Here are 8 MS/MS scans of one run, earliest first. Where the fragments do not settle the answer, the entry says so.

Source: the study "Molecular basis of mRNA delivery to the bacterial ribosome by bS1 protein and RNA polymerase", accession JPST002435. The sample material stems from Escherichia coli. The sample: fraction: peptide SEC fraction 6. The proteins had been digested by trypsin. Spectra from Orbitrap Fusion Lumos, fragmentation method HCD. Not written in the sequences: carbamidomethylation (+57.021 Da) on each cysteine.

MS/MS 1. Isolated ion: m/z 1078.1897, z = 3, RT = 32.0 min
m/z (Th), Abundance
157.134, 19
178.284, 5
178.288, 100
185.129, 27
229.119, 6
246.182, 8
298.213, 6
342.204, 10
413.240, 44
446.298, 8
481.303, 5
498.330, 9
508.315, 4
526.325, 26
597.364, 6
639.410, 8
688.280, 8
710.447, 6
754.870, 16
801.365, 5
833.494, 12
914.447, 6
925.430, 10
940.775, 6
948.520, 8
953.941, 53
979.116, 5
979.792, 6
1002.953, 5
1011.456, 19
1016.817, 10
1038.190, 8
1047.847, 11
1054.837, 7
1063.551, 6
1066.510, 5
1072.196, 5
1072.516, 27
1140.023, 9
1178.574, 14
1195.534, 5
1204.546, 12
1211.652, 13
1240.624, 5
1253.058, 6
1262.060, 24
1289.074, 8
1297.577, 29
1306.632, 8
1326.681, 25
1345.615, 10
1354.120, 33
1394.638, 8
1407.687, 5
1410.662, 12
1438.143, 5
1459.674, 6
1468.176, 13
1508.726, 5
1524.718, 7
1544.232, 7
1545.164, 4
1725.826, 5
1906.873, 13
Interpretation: ALLDILADEKEN(deam)GPEDTTQDDDMKQSIVK
Est. probability: 99%
Close rivals: -
Cleavages seen: 20 of 28
From protein: RNA polymerase sigma factor RpoS (rpoS, P13445)
Organism: Escherichia coli
Marked peaks:
ion	m/z
y17++	953.941
b4+	413.240
y24++	1354.120
y23++	1297.577
b2+	185.129
precursor-NH3+++	1072.516
b5+	526.325
b12+	1326.681
y22++	1262.060
a2+	157.134
y18++	1011.456
y13++	754.870
y10+	1178.574
y17+	1906.873
y26++	1468.176
b11+	1211.652
y21++	1204.546
y7+	833.494
y25++	1410.662
y24-NH3++	1345.615
internal-LLD	342.204
y27+++	1016.817
y16++	925.430
a5+	498.330
y20++	1140.023
y8+	948.520
y2+	246.182
y23-NH3++	1289.074
y4+	446.298
b6+	639.410
y11+	1306.632
y27++	1524.718
y9+	1063.551
y26-NH3++	1459.674
b3+	298.213
internal-LD	229.119
y22-H2O++	1253.058
b7+	710.447
y13+	1508.726
y21-H2O++	1195.534
y26+++	979.116
y12+	1407.687
b5-H2O+	508.315

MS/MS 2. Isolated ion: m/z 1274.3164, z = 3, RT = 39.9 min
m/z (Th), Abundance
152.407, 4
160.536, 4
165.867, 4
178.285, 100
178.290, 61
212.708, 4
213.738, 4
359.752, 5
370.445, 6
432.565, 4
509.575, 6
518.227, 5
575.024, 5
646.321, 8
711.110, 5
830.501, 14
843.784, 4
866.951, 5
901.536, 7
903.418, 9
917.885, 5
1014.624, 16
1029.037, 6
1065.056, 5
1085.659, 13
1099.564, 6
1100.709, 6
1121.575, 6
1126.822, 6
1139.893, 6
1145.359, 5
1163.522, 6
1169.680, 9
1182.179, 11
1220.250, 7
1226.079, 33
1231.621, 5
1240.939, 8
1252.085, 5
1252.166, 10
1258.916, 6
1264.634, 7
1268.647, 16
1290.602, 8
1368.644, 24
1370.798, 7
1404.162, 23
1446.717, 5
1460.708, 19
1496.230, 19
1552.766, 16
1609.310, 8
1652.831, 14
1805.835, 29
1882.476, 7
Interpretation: KTSSLSILAIAGVEPYQEKPGEEYMNE(me)AQLAHFR
Est. probability: 30%
Close rivals: -
Marked peaks:
ion	m/z
y20++	1226.079
y15+	1805.835
y23++	1368.644
y24++	1404.162
y25++	1460.708
y26++	1496.230
b10+	1014.624
precursor-NH3+++	1268.647
y27++	1552.766
y29++	1652.831
b8+	830.501
b11+	1085.659
y15++	903.418
y21++	1290.602
internal-PYQEK	646.321
y28++	1609.310
b9+	901.536
b14+	1370.798
y9+	1099.564
internal-EPYQ	518.227
y33+++	1231.621

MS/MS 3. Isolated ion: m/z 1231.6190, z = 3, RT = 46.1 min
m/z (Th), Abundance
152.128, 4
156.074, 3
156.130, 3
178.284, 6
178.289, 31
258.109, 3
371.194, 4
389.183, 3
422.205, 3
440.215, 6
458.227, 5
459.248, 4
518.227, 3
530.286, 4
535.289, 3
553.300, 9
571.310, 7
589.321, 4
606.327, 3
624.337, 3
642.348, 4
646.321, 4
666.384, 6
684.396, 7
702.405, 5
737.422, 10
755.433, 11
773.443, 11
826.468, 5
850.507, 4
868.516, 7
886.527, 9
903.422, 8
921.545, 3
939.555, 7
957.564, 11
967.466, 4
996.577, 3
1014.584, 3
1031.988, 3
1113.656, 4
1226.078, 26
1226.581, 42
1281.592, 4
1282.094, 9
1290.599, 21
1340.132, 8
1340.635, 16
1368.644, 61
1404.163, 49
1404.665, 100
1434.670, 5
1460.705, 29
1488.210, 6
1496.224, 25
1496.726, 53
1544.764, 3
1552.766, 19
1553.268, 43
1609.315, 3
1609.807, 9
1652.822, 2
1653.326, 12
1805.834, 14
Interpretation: TSSLSILAIAGVEPYQEKPGEEYMNE(me)AQLAHFR
Est. probability: 15%
Close rivals: TSSLSILAIAGVEPYQEKPGEE(me)YMNEAQLAHFR - 10%; TSSLSILAIAGVEPYQEKPGE(me)EYMNEAQLAHFR - 10%
The fragments leave the site open.
Marked peaks, taking the likeliest candidate:
ion	m/z
y24++ isotope	1404.665
y23++	1368.644
y26++ isotope	1496.726
y24++	1404.163
y27++ isotope	1553.268
y20++ isotope	1226.581
y25++	1460.705
y20++	1226.078
y26++	1496.224
y21++	1290.599
y27++	1552.766
y22++ isotope	1340.635
y15+	1805.834
b10+	957.564
b8+	773.443
b8-H2O+	755.433
y21-NH3++	1282.094
b9+	886.527
y28++ isotope	1609.807
y22++	1340.132
y15++	903.422
b6-H2O+	571.310
b7-H2O+	684.396
b10-H2O+	939.555
b9-H2O+	868.516
b7+	702.405
b5-H2O+	458.227
b6+	589.321
internal-PYQEK	646.321
y21-H2O++	1281.592
y3+	459.248
y16++	967.466
b4-H2O+	371.194
b12+	1113.656
y4+	530.286
b11+	1014.584
internal-EPYQ	518.227
y17++	1031.988
internal-PYQ	389.183
b3-H2O+	258.109
b11-H2O+	996.577
y28++	1609.315
y29++	1652.822

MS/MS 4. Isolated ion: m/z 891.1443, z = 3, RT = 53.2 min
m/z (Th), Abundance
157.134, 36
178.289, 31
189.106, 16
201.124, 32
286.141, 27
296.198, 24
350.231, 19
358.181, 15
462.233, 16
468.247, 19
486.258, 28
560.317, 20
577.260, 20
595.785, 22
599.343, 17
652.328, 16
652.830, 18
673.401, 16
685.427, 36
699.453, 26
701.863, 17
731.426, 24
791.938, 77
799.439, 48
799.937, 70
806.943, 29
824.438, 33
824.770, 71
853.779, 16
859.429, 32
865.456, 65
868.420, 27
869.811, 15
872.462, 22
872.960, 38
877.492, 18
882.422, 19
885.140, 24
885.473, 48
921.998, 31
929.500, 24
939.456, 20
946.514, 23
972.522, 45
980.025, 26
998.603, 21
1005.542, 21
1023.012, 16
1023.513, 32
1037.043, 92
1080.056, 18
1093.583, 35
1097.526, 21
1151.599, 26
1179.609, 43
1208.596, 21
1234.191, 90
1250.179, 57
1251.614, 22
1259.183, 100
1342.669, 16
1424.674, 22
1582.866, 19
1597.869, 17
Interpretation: no confident match

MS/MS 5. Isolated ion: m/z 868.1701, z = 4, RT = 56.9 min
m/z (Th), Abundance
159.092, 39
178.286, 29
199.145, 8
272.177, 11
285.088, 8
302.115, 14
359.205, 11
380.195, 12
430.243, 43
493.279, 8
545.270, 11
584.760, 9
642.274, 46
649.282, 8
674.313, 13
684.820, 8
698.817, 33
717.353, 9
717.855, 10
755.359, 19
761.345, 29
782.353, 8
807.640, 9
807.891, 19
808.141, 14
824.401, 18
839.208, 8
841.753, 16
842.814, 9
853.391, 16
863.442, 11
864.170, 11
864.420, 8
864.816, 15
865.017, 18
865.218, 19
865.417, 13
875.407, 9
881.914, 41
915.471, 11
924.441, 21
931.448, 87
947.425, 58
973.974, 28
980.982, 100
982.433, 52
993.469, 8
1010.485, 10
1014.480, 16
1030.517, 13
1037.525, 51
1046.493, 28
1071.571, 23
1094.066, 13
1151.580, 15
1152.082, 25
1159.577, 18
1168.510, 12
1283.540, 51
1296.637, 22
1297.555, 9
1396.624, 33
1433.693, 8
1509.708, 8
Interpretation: LEHLCEAEWDLLVVDE(me)AHHLVWSEDAPSR
Est. probability: 85%
Close rivals: -
Cleavages seen: 23 of 28
From protein: RNA polymerase-associated protein RapA (rapA, P60241)
Organism: Escherichia coli
Marked peaks:
ion	m/z
y17++	980.982
y16++	931.448
y8+	947.425
b8+	982.433
y18++	1037.525
b10+	1283.540
b10++	642.274
y4+	430.243
y15++	881.914
imm W	159.092
b11+	1396.624
b11++	698.817
y7+	761.345
y9+	1046.493
y20++ isotope	1152.082
y11+	1296.637
b12++	755.359
y27++++ isotope	807.891
y14++	824.401
y10+	1159.577
b21+++	841.753
b7+	853.391
y20++	1151.580
y27++++ 2nd isotope	808.141
internal-WD	302.115
y19++	1094.066
y6+	674.313
b9+	1168.510
b3+	380.195
y5+	545.270
y3+	359.205
y12++ isotope	717.855
y12++	717.353
b9++	584.760
y27++++	807.640
b12+	1509.708
b6+	782.353
y12+	1433.693
internal-VV	199.145
b4+	493.279

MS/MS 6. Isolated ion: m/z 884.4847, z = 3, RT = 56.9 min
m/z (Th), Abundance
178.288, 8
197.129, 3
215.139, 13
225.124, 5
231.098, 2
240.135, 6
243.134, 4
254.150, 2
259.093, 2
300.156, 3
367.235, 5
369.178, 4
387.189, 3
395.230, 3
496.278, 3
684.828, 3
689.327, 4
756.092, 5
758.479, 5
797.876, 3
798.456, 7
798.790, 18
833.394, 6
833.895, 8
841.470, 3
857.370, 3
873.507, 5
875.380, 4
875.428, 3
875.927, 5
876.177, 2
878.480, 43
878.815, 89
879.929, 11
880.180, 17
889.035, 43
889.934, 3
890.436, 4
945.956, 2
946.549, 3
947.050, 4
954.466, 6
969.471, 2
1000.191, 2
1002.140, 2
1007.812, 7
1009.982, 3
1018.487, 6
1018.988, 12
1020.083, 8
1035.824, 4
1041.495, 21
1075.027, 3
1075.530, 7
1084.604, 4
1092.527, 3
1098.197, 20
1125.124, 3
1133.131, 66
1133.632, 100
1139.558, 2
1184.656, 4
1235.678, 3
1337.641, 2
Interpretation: EEKPEFDPILLRPVDDLE(me)LTVR(me)
Est. probability: 30%
Close rivals: -
Marked peaks:
ion	m/z
y19++ isotope	1133.632
precursor-NH3+++	878.815
y19++	1133.131
precursor-H2O+++	878.480
y15++	889.035
y20+++ isotope	798.790
internal-LT	215.139
y17++	1020.083
y20+++	798.456
y6+	758.479
y7+	873.507
y16++ isotope	947.050
y18++	1084.604
b7+	875.380
b3-H2O+	369.178
y10+	1184.656
b7-H2O+	857.370
y16++	946.549
internal-PV	197.129
b3+	387.189
y21+++	841.470
a2+	231.098
b2+	259.093

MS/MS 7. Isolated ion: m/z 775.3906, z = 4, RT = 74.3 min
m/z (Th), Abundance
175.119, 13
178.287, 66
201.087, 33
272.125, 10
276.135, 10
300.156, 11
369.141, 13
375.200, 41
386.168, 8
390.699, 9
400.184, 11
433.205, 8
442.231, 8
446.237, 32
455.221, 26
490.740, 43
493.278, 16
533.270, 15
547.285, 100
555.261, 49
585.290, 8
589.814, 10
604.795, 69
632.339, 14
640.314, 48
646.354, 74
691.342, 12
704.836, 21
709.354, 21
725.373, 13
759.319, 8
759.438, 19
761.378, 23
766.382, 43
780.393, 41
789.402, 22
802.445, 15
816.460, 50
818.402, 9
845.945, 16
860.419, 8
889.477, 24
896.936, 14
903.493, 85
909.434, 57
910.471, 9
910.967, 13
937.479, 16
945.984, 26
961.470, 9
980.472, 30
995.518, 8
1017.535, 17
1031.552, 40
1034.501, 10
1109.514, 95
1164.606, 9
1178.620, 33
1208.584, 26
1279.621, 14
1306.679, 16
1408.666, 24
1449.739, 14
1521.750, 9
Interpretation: HEIISEAEAEVAEIQE(me)QFQSGLVTAGE(me)R
Est. probability: 90%
Close rivals: -
Cleavages seen: 22 of 27
From protein: DNA-directed RNA polymerase subunit beta' (rpoC, P0A8T8)
Organism: Escherichia coli
Marked peaks:
ion	m/z
y5+	547.285
b10+	1109.514
y9+	903.493
y6+	646.354
b11++	604.795
b8+	909.434
y8+	816.460
b10++	555.261
b12++	640.314
b9++	490.740
y3+	375.200
b7+	780.393
y10+	1031.552
y11+	1178.620
internal-EA	201.087
y4+	446.237
b9+	980.472
b8++	455.221
y17++	945.984
b11+	1208.584
b13+	1408.666
b14++	761.378
y14++	789.402
b6+	709.354
b13++	704.836
y7+	759.438
y12+	1306.679
y15++	845.945
b4+	493.278
y17-NH3++	937.479
b12+	1279.621
y13+	1449.739
b16++	896.936
y13++	725.373
y16++ isotope	910.967
y1+	175.119
b6-H2O+	691.342
internal-AEV	300.156
internal-QE(me)Q	400.184
internal-QE(me)	272.125
b18++	1034.501
internal-QF	276.135
y11++	589.814
y16++	910.471
b7++	390.699
b14+	1521.750
y18++	995.518
internal-AEIQ	442.231

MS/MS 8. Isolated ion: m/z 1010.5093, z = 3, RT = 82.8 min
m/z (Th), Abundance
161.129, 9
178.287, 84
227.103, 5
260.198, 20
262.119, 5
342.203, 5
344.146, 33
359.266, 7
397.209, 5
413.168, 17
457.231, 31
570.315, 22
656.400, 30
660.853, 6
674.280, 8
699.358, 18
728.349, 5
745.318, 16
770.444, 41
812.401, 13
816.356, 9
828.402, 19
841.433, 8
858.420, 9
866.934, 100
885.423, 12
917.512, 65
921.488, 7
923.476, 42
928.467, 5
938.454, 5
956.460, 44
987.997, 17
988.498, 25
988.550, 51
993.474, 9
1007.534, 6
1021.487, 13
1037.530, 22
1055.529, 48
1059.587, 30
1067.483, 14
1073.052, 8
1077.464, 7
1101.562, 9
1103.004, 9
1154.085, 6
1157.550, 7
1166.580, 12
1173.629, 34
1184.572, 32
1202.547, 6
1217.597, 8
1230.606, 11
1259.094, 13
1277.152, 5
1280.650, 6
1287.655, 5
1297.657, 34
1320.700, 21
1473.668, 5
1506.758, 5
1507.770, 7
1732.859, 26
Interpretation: no confident match